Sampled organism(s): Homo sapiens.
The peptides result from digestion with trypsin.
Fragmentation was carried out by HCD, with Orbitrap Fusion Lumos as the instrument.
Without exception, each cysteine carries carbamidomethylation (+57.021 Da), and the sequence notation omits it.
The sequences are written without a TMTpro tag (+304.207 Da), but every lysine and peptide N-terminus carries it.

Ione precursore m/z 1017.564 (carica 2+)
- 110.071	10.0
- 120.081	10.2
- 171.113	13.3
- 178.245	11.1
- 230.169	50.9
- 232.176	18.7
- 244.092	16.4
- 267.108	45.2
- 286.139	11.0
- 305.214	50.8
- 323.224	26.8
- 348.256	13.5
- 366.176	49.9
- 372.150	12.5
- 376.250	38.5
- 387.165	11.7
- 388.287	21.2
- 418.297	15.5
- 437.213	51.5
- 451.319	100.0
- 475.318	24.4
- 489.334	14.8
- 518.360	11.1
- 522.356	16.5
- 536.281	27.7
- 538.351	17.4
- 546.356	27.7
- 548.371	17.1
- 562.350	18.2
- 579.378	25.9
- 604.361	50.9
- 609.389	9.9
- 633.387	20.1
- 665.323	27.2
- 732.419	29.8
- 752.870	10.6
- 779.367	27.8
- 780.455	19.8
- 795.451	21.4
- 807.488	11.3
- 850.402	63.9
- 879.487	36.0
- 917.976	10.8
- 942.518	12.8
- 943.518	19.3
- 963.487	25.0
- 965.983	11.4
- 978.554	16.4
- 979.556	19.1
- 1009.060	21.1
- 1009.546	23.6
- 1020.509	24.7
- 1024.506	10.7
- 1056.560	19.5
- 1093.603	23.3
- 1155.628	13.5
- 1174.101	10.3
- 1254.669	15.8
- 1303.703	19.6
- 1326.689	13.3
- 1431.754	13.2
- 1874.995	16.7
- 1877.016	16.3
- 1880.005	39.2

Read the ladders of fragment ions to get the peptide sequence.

With m/z 1017.564 and charge 2+, the precursor has a neutral mass of 2033.113 Da.

Beginning at water plus a proton (19.018), read the y ions from the C-terminus:
y1 451.319: +432.301 = K(+304.21)
y2 579.378: +128.059 = Q
y4 795.451: +216.073 = a gap, perhaps D + T, or E + S
y5 942.518: +147.067 = F
y6 1056.560: +114.042 = N
y7 1155.628: +99.068 = V
Intact peptide (MH+) less the final y ion: 878.49 = a stretch that the mass alone does not identify

b series (read from the N-terminus; start 1.007, a proton):
b1 376.250: +375.243 = A with the terminal +304.21
b2 489.334: +113.084 = L/I
b3 604.361: +115.027 = D
b4 732.419: +128.058 = Q
b5 879.487: +147.068 = F
b6 978.554: +99.067 = V
b? 1326.689: +348.135 = a stretch that the mass alone does not identify
Last b -> MH+ - H2O (whole peptide): 689.42 = a stretch that the mass alone does not identify

The complement of y 795.451 lies 87.01 from b 1326.689: S
The complement of y 579.378 lies 129.06 from b 1326.689: E

The peptide comes out as ALDQFVNFSEQK, calculated mass 2033.108 Da. Note that the steps do not separate L from I.

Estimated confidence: 99%
Explained peaks: imm F (120.08), intact tag (305.21), a1 (348.26), b1 (376.25), y1 (451.32), b2 (489.33), y2-NH3 (562.35), y2 (579.38), b3 (604.36), b4 (732.42), y4 (795.45), b5 (879.49), y5 (942.52), b6 (978.55), b6 isotope (979.56), y6 (1056.56), y7 (1155.63), b9 (1326.69)